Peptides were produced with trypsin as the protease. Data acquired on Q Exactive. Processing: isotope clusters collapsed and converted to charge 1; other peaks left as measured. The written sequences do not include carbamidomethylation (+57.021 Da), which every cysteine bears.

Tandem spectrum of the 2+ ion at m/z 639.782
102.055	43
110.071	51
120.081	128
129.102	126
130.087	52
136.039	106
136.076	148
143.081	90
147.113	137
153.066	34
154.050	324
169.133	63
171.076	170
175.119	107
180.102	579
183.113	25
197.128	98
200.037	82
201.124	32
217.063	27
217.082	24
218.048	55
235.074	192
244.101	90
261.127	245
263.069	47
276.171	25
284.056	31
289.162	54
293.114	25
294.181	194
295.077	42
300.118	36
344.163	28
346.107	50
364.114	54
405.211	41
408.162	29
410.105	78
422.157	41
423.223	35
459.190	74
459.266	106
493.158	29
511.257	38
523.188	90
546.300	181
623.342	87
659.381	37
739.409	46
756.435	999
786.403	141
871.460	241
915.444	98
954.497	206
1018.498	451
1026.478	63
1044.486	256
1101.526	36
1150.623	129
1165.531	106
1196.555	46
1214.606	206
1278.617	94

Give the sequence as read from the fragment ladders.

The precursor at m/z 639.782, charge 2+, has a neutral mass of 1277.549 Da.

For the y series, read from the C-terminus and start from water plus a proton (19.018):
y1 147.113: +128.095 = K
y2 294.181: +147.068 = F
y3 423.223: +129.042 = E
y5 623.342: +200.119 = maybe L/I + S, or T + V; order not shown
y6 786.403: +163.061 = Y
y7 915.444: +129.041 = E
y8 1044.486: +129.042 = E
Going from the last y ion to the whole peptide (MH+): 234.07 = maybe M(+15.99) + S; order not shown

b series, reading in from the N-terminus, initial value a proton (1.007):
b2 235.074: +234.067 = maybe M(+15.99) + S; order not shown
b3 364.114: +129.040 = E
b4 493.158: +129.044 = E

Together the steps give (234.067 Da)EEY(200.119 Da)EFK, with each open stretch written as its mass.

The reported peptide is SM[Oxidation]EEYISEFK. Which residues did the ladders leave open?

234.067 Da is SM[Oxidation], whose residues add up to 234.067.
200.119 Da is IS, whose residues add up to 200.116.
The peptide's calculated mass is 1277.549 Da.

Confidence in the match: 99%
Peak labels:
  102.06 Imm-E
  120.08 Imm-F
  129.10 y1-H2O
  130.09 y1-NH3
  136.08 Imm-Y
  147.11 y1
  171.08 b2-CH4SO
  217.06 b2-H2O
  235.07 b2
  276.17 y2-H2O
  294.18 y2
  300.12 b3-CH4SO
  346.11 b3-H2O
  364.11 b3
  405.21 y3-H2O
  422.16 int. EEY
  423.22 y3
  493.16 b4
  623.34 y5
  786.40 y6
  915.44 y7
  1026.48 y8-H2O
  1044.49 y8